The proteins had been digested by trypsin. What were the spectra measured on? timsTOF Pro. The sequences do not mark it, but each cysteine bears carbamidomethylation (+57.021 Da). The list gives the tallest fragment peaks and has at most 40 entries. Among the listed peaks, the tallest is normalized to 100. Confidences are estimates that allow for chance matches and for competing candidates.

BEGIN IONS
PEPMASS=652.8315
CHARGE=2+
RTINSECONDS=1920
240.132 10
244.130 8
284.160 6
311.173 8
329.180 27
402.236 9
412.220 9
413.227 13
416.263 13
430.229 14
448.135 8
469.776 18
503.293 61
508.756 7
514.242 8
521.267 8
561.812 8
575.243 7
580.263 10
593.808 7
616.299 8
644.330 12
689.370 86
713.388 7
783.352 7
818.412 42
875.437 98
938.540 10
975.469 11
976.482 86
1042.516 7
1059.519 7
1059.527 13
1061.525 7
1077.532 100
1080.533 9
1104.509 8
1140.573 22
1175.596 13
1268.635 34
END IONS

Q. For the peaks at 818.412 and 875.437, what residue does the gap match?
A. Gap: 57.025 | Match: glycine (G) | Residue mass: 57.021

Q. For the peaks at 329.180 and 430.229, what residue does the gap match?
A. Gap: 101.049 | Match: threonine (T) | Residue mass: 101.048

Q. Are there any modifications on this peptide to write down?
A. Nope.

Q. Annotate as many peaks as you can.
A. 416.263: y4 | 503.293: y5 | 689.370: y6 | 818.412: y7 | 875.437: y8 | 976.482: y9 | 1077.532: y10 | 329.180: b4 | 430.229: b5 | 616.299: b7 | 1059.519: y10-18 | 311.173: b4-18 | 412.220: b5-18 | 402.236: a5

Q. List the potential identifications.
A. AGVTTGEWSGALR
Assignment confidence: 99%

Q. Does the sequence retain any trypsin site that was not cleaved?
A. No.

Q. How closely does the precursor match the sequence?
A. The computed m/z is 652.8333; the error is therefore -2.8 ppm.

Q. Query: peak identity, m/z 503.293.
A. It is y5 at m/z 503.293: the last 5 residues (SGALR), charge 1+.